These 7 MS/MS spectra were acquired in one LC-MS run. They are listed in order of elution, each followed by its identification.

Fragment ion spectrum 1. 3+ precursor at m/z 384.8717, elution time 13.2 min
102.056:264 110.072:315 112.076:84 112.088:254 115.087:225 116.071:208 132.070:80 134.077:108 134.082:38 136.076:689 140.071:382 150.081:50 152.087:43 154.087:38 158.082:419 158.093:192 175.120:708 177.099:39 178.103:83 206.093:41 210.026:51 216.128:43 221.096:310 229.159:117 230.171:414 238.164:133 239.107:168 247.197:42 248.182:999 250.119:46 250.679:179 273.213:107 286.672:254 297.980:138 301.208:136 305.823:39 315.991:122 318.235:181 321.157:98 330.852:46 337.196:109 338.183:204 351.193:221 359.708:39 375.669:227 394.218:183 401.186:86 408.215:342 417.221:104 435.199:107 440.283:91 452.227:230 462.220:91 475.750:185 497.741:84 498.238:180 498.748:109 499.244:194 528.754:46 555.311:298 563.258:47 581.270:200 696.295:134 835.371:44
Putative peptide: (tmt)-ARDENYR (almost certain, 99%)
Annotation:
102.056 264 immonium E
110.072 315 n/a
112.076 84 n/a
112.088 254 immonium R-NH3
115.087 225 n/a
116.071 208 n/a
132.070 80 n/a
134.077 108 n/a
134.082 38 n/a
136.076 689 immonium Y
140.071 382 n/a
150.081 50 n/a
152.087 43 n/a
154.087 38 n/a
158.082 419 n/a
158.093 192 y1-NH3
175.120 708 y1
177.099 39 n/a
178.103 83 n/a
206.093 41 n/a
210.026 51 n/a
216.128 43 n/a
221.096 310 n/a
229.159 117 b2 2+
230.171 414 intact tag
238.164 133 n/a
239.107 168 n/a
247.197 42 n/a
248.182 999 n/a
250.119 46 n/a
250.679 179 n/a
273.213 107 a1
286.672 254 b3 2+
297.980 138 n/a
301.208 136 b1
305.823 39 n/a
315.991 122 n/a
318.235 181 n/a
321.157 98 y2-NH3
330.852 46 n/a
337.196 109 n/a
338.183 204 y2
351.193 221 b4 2+
359.708 39 n/a
375.669 227 n/a
394.218 183 n/a
401.186 86 n/a
408.215 342 b5 2+
417.221 104 n/a
435.199 107 y3-NH3
440.283 91 b2-NH3
452.227 230 y3
462.220 91 n/a
475.750 185 n/a
497.741 84 n/a
498.238 180 n/a
498.748 109 n/a
499.244 194 n/a
528.754 46 n/a
555.311 298 b3-NH3
563.258 47 y4-H2O
581.270 200 y4
696.295 134 y5
835.371 44 y6-NH3

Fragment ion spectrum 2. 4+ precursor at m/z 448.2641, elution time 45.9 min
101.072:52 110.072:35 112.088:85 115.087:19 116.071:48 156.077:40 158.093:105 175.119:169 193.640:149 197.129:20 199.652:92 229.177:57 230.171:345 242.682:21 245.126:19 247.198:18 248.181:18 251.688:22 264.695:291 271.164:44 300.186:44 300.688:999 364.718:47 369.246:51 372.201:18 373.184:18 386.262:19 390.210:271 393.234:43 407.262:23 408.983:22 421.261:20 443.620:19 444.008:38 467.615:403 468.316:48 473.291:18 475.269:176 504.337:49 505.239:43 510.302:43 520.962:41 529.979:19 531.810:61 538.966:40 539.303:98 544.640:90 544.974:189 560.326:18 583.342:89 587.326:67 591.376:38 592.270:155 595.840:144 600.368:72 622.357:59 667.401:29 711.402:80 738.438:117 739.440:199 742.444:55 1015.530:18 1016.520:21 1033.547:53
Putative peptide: (tmt)-RVDQLK(tmt)SDQSR (almost certain, 99%)
Annotation:
101.072 52 immonium Q
110.072 35 n/a
112.088 85 immonium R-NH3
115.087 19 n/a
116.071 48 n/a
156.077 40 n/a
158.093 105 y1-NH3
175.119 169 y1
193.640 149 b1 2+
197.129 20 n/a
199.652 92 n/a
229.177 57 n/a
230.171 345 intact tag
242.682 21 n/a
245.126 19 y2-NH3
247.198 18 n/a
248.181 18 n/a
251.688 22 n/a
264.695 291 n/a
271.164 44 n/a
300.186 44 n/a
300.688 999 b3 2+
364.718 47 b4 2+
369.246 51 n/a
372.201 18 y3-H2O
373.184 18 y3-NH3
386.262 19 n/a
390.210 271 y3
393.234 43 n/a
407.262 23 n/a
408.983 22 n/a
421.261 20 b5 2+
443.620 19 n/a
444.008 38 precursor-NH3 4+
467.615 403 b8 3+
468.316 48 b2-NH3
473.291 18 n/a
475.269 176 y6 2+
504.337 49 n/a
505.239 43 y4
510.302 43 b9 3+
520.962 41 n/a
529.979 19 n/a
531.810 61 y7 2+
538.966 40 n/a
539.303 98 n/a
544.640 90 n/a
544.974 189 n/a
560.326 18 int(K(tmt)SD)
583.342 89 b3-NH3
587.326 67 y8-NH3 2+
591.376 38 b6-NH3 2+
592.270 155 y5
595.840 144 y8 2+
600.368 72 b3
622.357 59 n/a
667.401 29 n/a
711.402 80 b4-NH3
738.438 117 n/a
739.440 199 n/a
742.444 55 n/a
1015.530 18 n/a
1016.520 21 n/a
1033.547 53 n/a

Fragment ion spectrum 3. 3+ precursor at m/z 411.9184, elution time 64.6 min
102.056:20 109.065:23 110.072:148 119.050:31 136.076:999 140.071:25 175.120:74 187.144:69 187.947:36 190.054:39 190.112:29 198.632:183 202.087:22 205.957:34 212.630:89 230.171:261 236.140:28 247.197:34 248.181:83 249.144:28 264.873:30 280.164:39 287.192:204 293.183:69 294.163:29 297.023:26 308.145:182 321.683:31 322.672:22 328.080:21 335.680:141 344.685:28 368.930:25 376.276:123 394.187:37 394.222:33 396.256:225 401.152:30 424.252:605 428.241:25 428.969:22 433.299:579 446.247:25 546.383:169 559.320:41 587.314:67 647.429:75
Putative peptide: (tmt)-GHYTIGK(tmt) (almost certain, 99%)
Annotation:
102.056 20 n/a
109.065 23 n/a
110.072 148 immonium H
119.050 31 n/a
136.076 999 immonium Y
140.071 25 n/a
175.120 74 n/a
187.144 69 n/a
187.947 36 n/a
190.054 39 n/a
190.112 29 n/a
198.632 183 n/a
202.087 22 n/a
205.957 34 n/a
212.630 89 b2 2+
230.171 261 intact tag
236.140 28 n/a
247.197 34 n/a
248.181 83 n/a
249.144 28 n/a
264.873 30 n/a
280.164 39 n/a
287.192 204 b1
293.183 69 n/a
294.163 29 b3 2+
297.023 26 n/a
308.145 182 n/a
321.683 31 n/a
322.672 22 n/a
328.080 21 n/a
335.680 141 b4-H2O 2+
344.685 28 b4 2+
368.930 25 n/a
376.276 123 y1
394.187 37 n/a
394.222 33 n/a
396.256 225 a2
401.152 30 n/a
424.252 605 b2
428.241 25 n/a
428.969 22 n/a
433.299 579 y2
446.247 25 n/a
546.383 169 y3
559.320 41 a3
587.314 67 b3
647.429 75 y4

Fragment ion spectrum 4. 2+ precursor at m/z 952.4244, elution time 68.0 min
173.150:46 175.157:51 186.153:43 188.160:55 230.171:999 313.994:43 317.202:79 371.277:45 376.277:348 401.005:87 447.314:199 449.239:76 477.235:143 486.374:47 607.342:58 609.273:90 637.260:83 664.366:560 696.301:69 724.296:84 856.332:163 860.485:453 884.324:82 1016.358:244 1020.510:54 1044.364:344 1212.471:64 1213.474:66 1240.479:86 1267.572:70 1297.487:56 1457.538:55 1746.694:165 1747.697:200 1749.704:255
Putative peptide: (tmt)-SC(cam)C(cam)SC(cam)C(cam)PVGC(cam)AK(tmt) (almost certain, 99%)
Annotation:
173.150 46 n/a
175.157 51 n/a
186.153 43 n/a
188.160 55 n/a
230.171 999 intact tag
313.994 43 n/a
317.202 79 b1
371.277 45 n/a
376.277 348 y1
401.005 87 n/a
447.314 199 y2
449.239 76 a2
477.235 143 b2
486.374 47 n/a
607.342 58 y3
609.273 90 a3
637.260 83 b3
664.366 560 y4
696.301 69 a4
724.296 84 b4
856.332 163 a5
860.485 453 y6
884.324 82 b5
1016.358 244 a6
1020.510 54 y7
1044.364 344 b6
1212.471 64 n/a
1213.474 66 n/a
1240.479 86 b8
1267.572 70 y9
1297.487 56 b9
1457.538 55 b10
1746.694 165 n/a
1747.697 200 n/a
1749.704 255 n/a

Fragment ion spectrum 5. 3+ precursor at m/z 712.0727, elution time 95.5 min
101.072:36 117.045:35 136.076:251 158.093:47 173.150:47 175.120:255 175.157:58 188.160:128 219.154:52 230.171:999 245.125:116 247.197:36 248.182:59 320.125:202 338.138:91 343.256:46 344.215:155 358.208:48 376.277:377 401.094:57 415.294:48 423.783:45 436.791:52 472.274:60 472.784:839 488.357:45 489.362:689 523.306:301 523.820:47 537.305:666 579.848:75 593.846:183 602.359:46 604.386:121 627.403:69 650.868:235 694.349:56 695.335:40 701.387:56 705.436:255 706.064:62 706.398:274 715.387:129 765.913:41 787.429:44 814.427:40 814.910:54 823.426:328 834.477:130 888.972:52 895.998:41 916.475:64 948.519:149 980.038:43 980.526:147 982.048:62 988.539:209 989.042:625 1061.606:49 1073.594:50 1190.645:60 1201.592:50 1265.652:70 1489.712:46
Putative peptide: (tmt)-NQK(tmt)DEINETDLK(tmt) (almost certain, 99%)
Annotation:
101.072 36 immonium Q
117.045 35 n/a
136.076 251 n/a
158.093 47 n/a
173.150 47 n/a
175.120 255 n/a
175.157 58 n/a
188.160 128 n/a
219.154 52 n/a
230.171 999 intact tag
245.125 116 n/a
247.197 36 n/a
248.182 59 n/a
320.125 202 n/a
338.138 91 n/a
343.256 46 n/a
344.215 155 b1
358.208 48 n/a
376.277 377 y1
401.094 57 n/a
415.294 48 n/a
423.783 45 n/a
436.791 52 n/a
472.274 60 b2
472.784 839 b4 2+
488.357 45 n/a
489.362 689 y2
523.306 301 n/a
523.820 47 n/a
537.305 666 b5 2+
579.848 75 n/a
593.846 183 b6 2+
602.359 46 n/a
604.386 121 y3
627.403 69 n/a
650.868 235 b7 2+
694.349 56 n/a
695.335 40 n/a
701.387 56 n/a
705.436 255 y4
706.064 62 precursor-H2O 3+
706.398 274 precursor-NH3 3+
715.387 129 b8 2+
765.913 41 b9 2+
787.429 44 n/a
814.427 40 b10-H2O 2+
814.910 54 b10-NH3 2+
823.426 328 b10 2+
834.477 130 y5
888.972 52 n/a
895.998 41 y11 2+
916.475 64 n/a
948.519 149 y6
980.038 43 n/a
980.526 147 n/a
982.048 62 n/a
988.539 209 n/a
989.042 625 n/a
1061.606 49 y7
1073.594 50 b5
1190.645 60 y8
1201.592 50 n/a
1265.652 70 n/a
1489.712 46 n/a

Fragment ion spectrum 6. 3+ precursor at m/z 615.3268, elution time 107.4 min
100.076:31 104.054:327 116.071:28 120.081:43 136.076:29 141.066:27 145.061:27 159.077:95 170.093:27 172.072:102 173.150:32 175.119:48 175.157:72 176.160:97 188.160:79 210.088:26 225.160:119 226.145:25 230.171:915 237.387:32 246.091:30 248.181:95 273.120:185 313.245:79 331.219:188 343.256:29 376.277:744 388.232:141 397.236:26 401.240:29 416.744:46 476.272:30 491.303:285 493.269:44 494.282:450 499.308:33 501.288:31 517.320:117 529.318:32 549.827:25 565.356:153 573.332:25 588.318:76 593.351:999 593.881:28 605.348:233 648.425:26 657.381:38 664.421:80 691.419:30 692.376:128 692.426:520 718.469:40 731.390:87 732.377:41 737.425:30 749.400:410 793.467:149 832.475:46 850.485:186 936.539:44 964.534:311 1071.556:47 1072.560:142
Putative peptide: (tmt)-TYVVTGNMGSNDK(tmt) (almost certain, 99%)
Annotation:
100.076 31 n/a
104.054 327 immonium M
116.071 28 n/a
120.081 43 n/a
136.076 29 immonium Y
141.066 27 int(TG-H2O)
145.061 27 int(GS)
159.077 95 int(TG)
170.093 27 n/a
172.072 102 int(GN)
173.150 32 n/a
175.119 48 n/a
175.157 72 n/a
176.160 97 n/a
188.160 79 n/a
210.088 26 n/a
225.160 119 n/a
226.145 25 n/a
230.171 915 intact tag
237.387 32 n/a
246.091 30 int(NM)
248.181 95 n/a
273.120 185 int(TGN)
313.245 79 n/a
331.219 188 b1
343.256 29 n/a
376.277 744 y1
388.232 141 n/a
397.236 26 n/a
401.240 29 n/a
416.744 46 n/a
476.272 30 b2-H2O
491.303 285 y2
493.269 44 n/a
494.282 450 b2
499.308 33 n/a
501.288 31 n/a
517.320 117 n/a
529.318 32 n/a
549.827 25 n/a
565.356 153 a3
573.332 25 n/a
588.318 76 y3-NH3
593.351 999 b3
593.881 28 n/a
605.348 233 y3
648.425 26 n/a
657.381 38 n/a
664.421 80 a4
691.419 30 n/a
692.376 128 y4
692.426 520 b4
718.469 40 n/a
731.390 87 y5-H2O
732.377 41 y5-NH3
737.425 30 n/a
749.400 410 y5
793.467 149 b5
832.475 46 b6-H2O
850.485 186 b6
936.539 44 a7
964.534 311 b7
1071.556 47 n/a
1072.560 142 n/a

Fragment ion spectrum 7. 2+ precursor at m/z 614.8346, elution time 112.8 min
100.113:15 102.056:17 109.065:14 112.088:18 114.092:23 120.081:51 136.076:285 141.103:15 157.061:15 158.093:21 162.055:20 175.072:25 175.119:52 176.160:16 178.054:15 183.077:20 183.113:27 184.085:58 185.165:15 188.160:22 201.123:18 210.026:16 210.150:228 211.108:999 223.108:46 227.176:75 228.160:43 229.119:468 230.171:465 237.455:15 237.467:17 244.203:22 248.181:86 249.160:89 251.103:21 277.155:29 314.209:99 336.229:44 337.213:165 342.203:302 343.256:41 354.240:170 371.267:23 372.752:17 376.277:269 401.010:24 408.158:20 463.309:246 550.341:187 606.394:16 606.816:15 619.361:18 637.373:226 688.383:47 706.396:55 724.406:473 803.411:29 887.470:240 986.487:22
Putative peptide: (ac)-SVLYSSSSK(tmt) (almost certain, 99%)
Annotation:
100.113 15 n/a
102.056 17 a1
109.065 14 n/a
112.088 18 n/a
114.092 23 n/a
120.081 51 n/a
136.076 285 immonium Y
141.103 15 n/a
157.061 15 int(SS-H2O)
158.093 21 n/a
162.055 20 n/a
175.072 25 int(SS)
175.119 52 n/a
176.160 16 n/a
178.054 15 n/a
183.077 20 n/a
183.113 27 n/a
184.085 58 n/a
185.165 15 n/a
188.160 22 n/a
201.123 18 a2
210.026 16 n/a
210.150 228 n/a
211.108 999 b2-H2O
223.108 46 int(YS-CO)
227.176 75 n/a
228.160 43 n/a
229.119 468 b2
230.171 465 intact tag
237.455 15 n/a
237.467 17 n/a
244.203 22 n/a
248.181 86 n/a
249.160 89 int(LY-CO)
251.103 21 int(YS)
277.155 29 int(LY)
314.209 99 a3
336.229 44 n/a
337.213 165 n/a
342.203 302 b3
343.256 41 n/a
354.240 170 n/a
371.267 23 n/a
372.752 17 n/a
376.277 269 y1
401.010 24 n/a
408.158 20 n/a
463.309 246 y2
550.341 187 y3
606.394 16 n/a
606.816 15 n/a
619.361 18 y4-H2O
637.373 226 y4
688.383 47 n/a
706.396 55 y5-H2O
724.406 473 y5
803.411 29 n/a
887.470 240 y6
986.487 22 n/a

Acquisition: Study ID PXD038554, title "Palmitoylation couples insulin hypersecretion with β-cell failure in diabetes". Organism(s): Mus musculus. The study asks how the depalmitoylation enzyme APT1 (Lypla1) shapes insulin secretion and β-cell failure in diabetes. Palmitoylated proteins were enriched by acyl-resin assisted capture from pancreatic islets of APT1 global knockout mice and profiled by TMT-labelled proteomics to find APT1 substrates, leading to Scamp1. Islet lysates blocked with MMTS, palmitoylated proteins captured on thiopropyl-sepharose with hydroxylamine cleavage (acyl-RAC), trypsin digested, TMT10plex labelled, nano-LC-MS/MS on Q Exactive HF. Sample conditions: material: pancreatic islets; extract: acyl-RAC palmitoylated protein enrichment. The enzyme used for digestion was trypsin. Acquisition was done on Q Exactive HF.